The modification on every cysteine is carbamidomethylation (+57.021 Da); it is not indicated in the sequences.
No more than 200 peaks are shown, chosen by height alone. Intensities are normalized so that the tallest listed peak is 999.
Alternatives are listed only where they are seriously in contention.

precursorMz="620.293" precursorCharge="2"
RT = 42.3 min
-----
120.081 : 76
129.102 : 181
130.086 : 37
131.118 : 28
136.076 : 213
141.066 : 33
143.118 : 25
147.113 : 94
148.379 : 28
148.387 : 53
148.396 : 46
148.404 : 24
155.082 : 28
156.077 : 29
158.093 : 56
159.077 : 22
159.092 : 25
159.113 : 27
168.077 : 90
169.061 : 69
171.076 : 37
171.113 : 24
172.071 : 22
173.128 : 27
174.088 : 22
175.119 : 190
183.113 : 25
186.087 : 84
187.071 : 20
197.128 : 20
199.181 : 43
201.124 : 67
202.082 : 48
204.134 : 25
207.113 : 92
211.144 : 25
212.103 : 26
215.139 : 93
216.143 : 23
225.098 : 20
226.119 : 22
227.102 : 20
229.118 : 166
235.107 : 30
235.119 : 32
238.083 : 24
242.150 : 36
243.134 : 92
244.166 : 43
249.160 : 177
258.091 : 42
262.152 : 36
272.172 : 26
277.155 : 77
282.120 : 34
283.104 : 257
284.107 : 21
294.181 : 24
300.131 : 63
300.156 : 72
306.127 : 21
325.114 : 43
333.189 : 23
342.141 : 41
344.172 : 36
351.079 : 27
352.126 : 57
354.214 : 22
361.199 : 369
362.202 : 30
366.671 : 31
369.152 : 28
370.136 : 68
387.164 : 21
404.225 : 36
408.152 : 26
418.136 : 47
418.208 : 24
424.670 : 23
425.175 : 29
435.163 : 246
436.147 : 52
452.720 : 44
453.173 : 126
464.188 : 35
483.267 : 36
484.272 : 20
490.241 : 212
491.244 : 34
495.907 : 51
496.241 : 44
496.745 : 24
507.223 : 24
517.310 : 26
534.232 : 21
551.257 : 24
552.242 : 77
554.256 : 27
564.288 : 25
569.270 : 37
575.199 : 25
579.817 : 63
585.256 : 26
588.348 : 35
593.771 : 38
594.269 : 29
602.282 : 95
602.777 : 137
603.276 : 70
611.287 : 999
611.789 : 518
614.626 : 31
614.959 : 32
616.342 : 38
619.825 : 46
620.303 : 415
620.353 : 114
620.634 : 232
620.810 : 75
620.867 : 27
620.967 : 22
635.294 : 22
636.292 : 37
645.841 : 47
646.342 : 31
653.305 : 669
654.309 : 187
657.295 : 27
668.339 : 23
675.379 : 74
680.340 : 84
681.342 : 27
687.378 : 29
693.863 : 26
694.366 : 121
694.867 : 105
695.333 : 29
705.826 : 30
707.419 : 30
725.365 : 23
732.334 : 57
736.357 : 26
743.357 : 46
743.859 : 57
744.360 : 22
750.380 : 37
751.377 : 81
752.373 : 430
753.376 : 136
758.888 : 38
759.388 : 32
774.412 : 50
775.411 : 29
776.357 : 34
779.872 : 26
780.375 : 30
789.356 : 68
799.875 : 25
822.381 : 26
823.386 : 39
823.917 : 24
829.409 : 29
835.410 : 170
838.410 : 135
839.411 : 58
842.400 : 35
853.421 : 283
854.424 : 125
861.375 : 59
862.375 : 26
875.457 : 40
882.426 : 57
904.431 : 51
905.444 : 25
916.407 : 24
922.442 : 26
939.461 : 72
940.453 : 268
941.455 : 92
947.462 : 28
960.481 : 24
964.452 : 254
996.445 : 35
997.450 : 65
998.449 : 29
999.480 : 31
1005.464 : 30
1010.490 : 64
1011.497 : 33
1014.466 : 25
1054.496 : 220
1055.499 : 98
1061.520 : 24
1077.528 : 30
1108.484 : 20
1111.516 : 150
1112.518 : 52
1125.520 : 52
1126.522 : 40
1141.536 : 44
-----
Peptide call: QGNSTVYEWR
Confidence: very high
Next best: nothing close
Monoisotopic mass: 1238.5680 Da; Backbone bonds with an ion: 9 of 9; Measured neutral mass: 1238.571 Da
Peak labels: imm(Y) = 136.076 | a(2) = 158.093 | imm(W) = 159.092 | b(2)-H2O = 168.077 | b(2)-NH3 = 169.061 | internal-GN = 172.071 | internal-TV-CO = 173.128 | internal-NS-CO = 174.088 | y(1) = 175.119 | internal-TV-H2O = 183.113 | b(2) = 186.087 | internal-TV = 201.124 | internal-NS = 202.082 | b(3)-H2O = 282.120 | b(3)-NH3 = 283.104 | b(3)-NH3 13C = 284.107 | b(3) = 300.131 | y(2)-NH3 = 344.172 | y(2) = 361.199 | y(2) 13C = 362.202 | b(4)-H2O = 369.152 | b(4)-NH3 = 370.136 | b(4) = 387.164 | y(6)-H2O^2 = 418.208 | y(3) = 490.241 | y(3) 13C = 491.244 | b(6)-H2O = 569.270 | precursor-H2O^2 = 611.287 | precursor-H2O^2 13C = 611.789 | y(4)-H2O = 635.294 | y(4) = 653.305 | y(4) 13C = 654.309 | b(7)-H2O = 732.334 | y(5) = 752.373 | y(5) 13C = 753.376 | y(6)-H2O = 835.410 | y(6) = 853.421 | y(6) 13C = 854.424 | b(8)-H2O = 861.375 | b(8)-H2O 13C = 862.375 | y(7)-H2O = 922.442 | y(7) = 940.453 | y(7) 13C = 941.455 | y(8) = 1054.496 | y(8) 13C = 1055.499 | y(9) = 1111.516 | y(9) 13C = 1112.518
Probably mixed in: YLECSALTQR (2+, m/z 620.81): b(2) = 277.155 | y(3) = 404.225 | y(4) = 517.310 | y(5) = 588.348 | y(6) = 675.379 | y(8) = 964.452

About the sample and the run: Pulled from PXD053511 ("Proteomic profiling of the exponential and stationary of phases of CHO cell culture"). Origin (species): Cricetulus griseus. Experimental condition: strain: CHO-K1GS (non-antibody producing); material: cell pellet; medium: CD FortiCHO with 4 mM L-glutamine; treatment: cycloheximide before harvest; dose: 100 µg/ml for 5 min; time: 96 h (exponential phase). Digestion was done with trypsin. The instrument was Orbitrap Eclipse, and the fragmentation method was HCD.